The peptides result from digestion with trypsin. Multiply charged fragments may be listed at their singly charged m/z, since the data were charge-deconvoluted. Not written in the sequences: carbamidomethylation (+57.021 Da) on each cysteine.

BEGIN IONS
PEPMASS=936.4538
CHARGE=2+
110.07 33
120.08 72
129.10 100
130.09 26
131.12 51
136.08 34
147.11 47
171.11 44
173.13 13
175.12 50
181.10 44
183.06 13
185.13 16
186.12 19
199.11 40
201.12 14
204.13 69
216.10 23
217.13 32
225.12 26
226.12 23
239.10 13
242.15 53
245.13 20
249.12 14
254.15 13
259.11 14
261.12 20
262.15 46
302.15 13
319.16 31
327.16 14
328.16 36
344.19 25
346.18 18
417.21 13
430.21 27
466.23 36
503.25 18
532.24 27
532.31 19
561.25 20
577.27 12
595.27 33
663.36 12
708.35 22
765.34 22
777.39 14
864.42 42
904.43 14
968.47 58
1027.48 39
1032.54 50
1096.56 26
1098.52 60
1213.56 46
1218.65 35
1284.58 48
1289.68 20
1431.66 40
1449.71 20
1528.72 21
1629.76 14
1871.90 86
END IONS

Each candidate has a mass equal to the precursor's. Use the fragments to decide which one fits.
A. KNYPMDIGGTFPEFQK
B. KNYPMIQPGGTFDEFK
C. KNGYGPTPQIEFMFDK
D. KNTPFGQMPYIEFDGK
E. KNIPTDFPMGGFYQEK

Answer: D (KNTPFGQMPYIEFDGK).

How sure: firm, 99%
Explained peaks:
y1+	147.11
y2+	204.13
y3+	319.16
y4+	466.23
y5+	595.27
y6+	708.35
y8+	968.47
y11+	1284.58
y12+	1431.66
y13+	1528.72
y14+	1629.76
b3+	344.19
b8+	904.43
y1-H2O+	129.10
y1-NH3+	130.09
y2-H2O+	186.12
b2-NH3+	226.12
b3-NH3+	327.16
precursor+	1871.90
internal-PFG	302.15
internal-TPF-H2O	328.16
internal-TPF	346.18
internal-PFGQ	430.21
internal-PYIE	503.25
internal-PFGQM	561.25
internal-PYIEFD	765.34
imm F	120.08
imm Y	136.08